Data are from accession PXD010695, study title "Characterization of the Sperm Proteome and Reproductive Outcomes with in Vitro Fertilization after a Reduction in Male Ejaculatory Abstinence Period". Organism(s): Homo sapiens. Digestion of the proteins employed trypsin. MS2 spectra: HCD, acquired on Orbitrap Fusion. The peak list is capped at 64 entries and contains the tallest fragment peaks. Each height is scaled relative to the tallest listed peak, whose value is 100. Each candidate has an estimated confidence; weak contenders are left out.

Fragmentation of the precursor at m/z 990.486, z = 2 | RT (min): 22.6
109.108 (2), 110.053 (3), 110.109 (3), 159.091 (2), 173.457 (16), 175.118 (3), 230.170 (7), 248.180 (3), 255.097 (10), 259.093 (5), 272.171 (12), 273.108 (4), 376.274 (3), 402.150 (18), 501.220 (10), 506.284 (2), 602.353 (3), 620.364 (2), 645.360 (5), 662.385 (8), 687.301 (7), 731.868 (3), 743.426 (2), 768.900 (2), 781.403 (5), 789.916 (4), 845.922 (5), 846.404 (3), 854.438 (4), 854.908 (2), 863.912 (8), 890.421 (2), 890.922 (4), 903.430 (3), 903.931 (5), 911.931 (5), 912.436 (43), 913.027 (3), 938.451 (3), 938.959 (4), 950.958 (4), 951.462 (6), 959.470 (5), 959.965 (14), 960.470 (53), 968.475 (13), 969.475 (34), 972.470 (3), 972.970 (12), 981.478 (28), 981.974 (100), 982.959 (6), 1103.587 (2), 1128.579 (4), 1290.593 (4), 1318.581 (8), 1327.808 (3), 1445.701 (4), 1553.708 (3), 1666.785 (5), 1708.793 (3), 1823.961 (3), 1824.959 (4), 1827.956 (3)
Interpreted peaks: 175.12 is y1 | 272.17 is y2 | 662.39 is y5 | 789.92 is y12++ | 854.44 is y13++ | 273.11 is b2 | 402.15 is b3 | 501.22 is b4 | 687.30 is b5 | 1318.58 is b10 | 1708.79 is b13 | 854.91 is b13++ | 903.43 is b14++ | 645.36 is y5-NH3 | 731.87 is y11-NH3++ | 781.40 is y12-NH3++ | 845.92 is y13-NH3++ | 255.10 is b2-H2O | 846.40 is b13-NH3++ | 1290.59 is a10 | 981.48 is parent-H2O++ | 981.97 is parent-NH3++ | 259.09 is internal EE | 159.09 is imm(W) | 903.93 is b14++ M+1
Suggested sequence: [Acetyl]-TEEVWMGTWRPHRPR (confidence 99%)
Formula: C88H130N28O23S
Theoretical neutral mass: 1978.9584 Da
Intensity explained: 46%
Backbone bonds with an ion: 7 of 14
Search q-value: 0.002
Measured neutral mass: 1978.957 Da
Order taken from the database: T1-E2, M6-R10, P11-R13